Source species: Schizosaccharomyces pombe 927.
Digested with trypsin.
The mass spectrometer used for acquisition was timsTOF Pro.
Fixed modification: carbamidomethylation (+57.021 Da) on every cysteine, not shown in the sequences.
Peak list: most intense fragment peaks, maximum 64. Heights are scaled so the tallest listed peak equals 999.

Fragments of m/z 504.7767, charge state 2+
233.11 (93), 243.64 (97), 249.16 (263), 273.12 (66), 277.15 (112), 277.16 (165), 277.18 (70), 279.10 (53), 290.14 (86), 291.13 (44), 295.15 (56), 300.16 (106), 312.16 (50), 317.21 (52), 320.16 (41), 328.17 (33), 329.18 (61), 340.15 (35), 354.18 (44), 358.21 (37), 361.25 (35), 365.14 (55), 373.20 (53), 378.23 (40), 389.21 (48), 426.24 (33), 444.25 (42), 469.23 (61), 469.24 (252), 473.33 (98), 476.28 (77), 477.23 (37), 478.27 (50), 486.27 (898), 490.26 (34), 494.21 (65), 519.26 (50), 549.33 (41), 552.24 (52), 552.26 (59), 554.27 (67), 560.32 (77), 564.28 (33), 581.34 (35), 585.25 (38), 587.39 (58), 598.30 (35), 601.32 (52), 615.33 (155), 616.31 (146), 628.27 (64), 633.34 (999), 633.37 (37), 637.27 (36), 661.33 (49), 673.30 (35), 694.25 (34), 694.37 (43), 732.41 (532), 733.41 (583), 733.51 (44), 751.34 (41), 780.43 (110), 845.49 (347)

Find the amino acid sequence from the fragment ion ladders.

With m/z 504.7767 and charge 2+, the precursor has a neutral mass of 1007.539 Da.

y ladder from the C-terminus, baseline water + proton = 19.018:
y2 290.14: +271.12 = a mass that would fit D + R
y3 389.21: +99.07 = V
y4 486.27: +97.06 = P
y5 633.34: +147.07 = F
y6 732.41: +99.07 = V
y7 845.49: +113.08 = L/I
Gap between the last y ion and the whole peptide (MH+): 163.06 = Y

Putting the steps together: YLVFPV{271.12}. This is not a full sequence. Mass does not tell L from I, so L stands for either.

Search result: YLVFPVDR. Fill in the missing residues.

The gap of 271.12 is DR, calculated 271.128.
Whole peptide: calculated 1007.544 Da, measured 1007.539.

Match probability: 99%
Ions assigned: {"y4++": 243.64, "a2+": 249.16, "y2-NH3+": 273.12, "b2+": 277.15, "y2+": 290.14, "int(PVD)": 312.16, "b3-H2O+": 358.21, "y3+": 389.21, "y4-NH3+": 469.24, "y4+": 486.27, "y5-H2O+": 615.33, "y5-NH3+": 616.31, "y5+": 633.34, "y6+": 732.41, "y7+": 845.49}